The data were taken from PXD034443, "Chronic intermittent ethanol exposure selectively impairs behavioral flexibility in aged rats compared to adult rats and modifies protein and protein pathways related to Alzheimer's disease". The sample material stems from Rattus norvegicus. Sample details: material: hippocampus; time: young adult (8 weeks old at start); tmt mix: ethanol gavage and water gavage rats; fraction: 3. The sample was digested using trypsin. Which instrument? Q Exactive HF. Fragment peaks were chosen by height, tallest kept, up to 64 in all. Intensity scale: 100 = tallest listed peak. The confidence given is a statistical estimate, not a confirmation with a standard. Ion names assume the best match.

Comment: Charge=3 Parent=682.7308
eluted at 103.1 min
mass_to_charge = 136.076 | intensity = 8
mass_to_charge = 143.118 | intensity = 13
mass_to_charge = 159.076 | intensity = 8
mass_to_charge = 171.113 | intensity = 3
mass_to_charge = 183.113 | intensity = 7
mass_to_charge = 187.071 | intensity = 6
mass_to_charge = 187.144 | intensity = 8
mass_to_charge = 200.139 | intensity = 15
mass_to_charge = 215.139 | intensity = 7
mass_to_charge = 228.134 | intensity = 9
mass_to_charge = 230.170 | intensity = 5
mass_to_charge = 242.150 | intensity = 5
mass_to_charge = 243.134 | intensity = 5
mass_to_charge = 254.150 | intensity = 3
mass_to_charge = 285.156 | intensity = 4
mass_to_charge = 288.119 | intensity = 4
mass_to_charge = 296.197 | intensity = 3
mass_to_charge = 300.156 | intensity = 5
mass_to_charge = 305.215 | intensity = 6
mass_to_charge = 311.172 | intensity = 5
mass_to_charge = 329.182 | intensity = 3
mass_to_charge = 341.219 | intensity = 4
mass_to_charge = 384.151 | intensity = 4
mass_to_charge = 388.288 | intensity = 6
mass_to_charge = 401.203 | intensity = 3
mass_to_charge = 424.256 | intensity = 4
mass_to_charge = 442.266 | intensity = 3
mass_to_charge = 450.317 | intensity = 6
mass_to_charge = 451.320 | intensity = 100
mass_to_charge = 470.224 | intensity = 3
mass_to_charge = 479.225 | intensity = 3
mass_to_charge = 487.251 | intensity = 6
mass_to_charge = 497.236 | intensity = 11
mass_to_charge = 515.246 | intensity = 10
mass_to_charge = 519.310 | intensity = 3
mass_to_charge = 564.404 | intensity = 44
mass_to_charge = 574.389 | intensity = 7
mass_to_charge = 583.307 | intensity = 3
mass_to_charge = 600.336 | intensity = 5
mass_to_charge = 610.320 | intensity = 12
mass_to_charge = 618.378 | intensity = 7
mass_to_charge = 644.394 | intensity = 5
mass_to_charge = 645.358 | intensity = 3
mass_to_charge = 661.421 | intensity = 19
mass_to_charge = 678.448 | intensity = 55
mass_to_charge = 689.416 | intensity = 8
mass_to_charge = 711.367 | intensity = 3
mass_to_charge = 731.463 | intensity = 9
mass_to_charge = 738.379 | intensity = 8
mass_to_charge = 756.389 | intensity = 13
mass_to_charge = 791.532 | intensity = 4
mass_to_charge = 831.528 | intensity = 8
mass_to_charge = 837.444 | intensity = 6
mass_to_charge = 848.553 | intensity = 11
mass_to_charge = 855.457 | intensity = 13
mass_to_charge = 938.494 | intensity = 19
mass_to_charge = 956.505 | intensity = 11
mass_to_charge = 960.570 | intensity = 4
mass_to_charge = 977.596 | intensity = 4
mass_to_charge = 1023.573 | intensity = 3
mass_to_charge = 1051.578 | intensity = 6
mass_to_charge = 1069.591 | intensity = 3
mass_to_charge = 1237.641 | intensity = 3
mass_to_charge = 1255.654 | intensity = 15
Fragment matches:
m/z 451.32: y1+ +K(tmtpro)
m/z 564.40: y2+ +L
m/z 678.45: y3+ +N
m/z 791.53: y4+ +I
m/z 848.55: y5+ +G
m/z 977.60: y6+ +E
m/z 159.08: b2+ +TG
m/z 288.12: b3+ +E
m/z 515.25: b6+ +GGL
m/z 756.39: b8+ +LQ
m/z 855.46: b9+ +V
m/z 956.51: b10+ +T
m/z 1069.59: b11+ +L
m/z 1255.65: b13+ +EG
m/z 661.42: y3-NH3+
m/z 831.53: y5-NH3+
m/z 960.57: y6-NH3+
m/z 384.15: b5-H2O+
m/z 497.24: b6-H2O+
m/z 610.32: b7-H2O+
m/z 738.38: b8-H2O+
m/z 837.44: b9-H2O+
m/z 938.49: b10-H2O+
m/z 1051.58: b11-H2O+
m/z 1237.64: b13-H2O+
m/z 487.25: a6+
m/z 143.12: int(GL-CO)
m/z 171.11: int(GL)
m/z 187.07: int(GE)
m/z 187.14: int(TL-CO)
m/z 200.14: int(QV-CO)
m/z 215.14: int(TL)
m/z 228.13: int(QV)
m/z 242.15: int(LQ)
m/z 243.13: int(LE)
m/z 285.16: int(GIN)
m/z 300.16: int(LEG)
m/z 311.17: int(QVT-H2O)
m/z 329.18: int(QVT)
m/z 341.22: int(LQV)
m/z 401.20: int(TLEG)
m/z 442.27: int(LQVT)
m/z 305.22: whole tag
Leading candidate: TGEGGLLQVTLEGINLK(tmtpro)
Est. probability: 99%
Mods: a TMTpro tag on K17 | Theoretical neutral mass: 2045.1693 Da | Mass error: +0.6 ppm | Explained intensity: 83% | Bond coverage: 12 of 16 | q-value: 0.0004 | Protein match: MAP kinase-activating death domain protein (Madd, O08873) | Species: Rattus norvegicus | Precursor neutral mass: 2045.171 Da | Stretches of unproven order: T1-G2, G4-L6, L7-Q8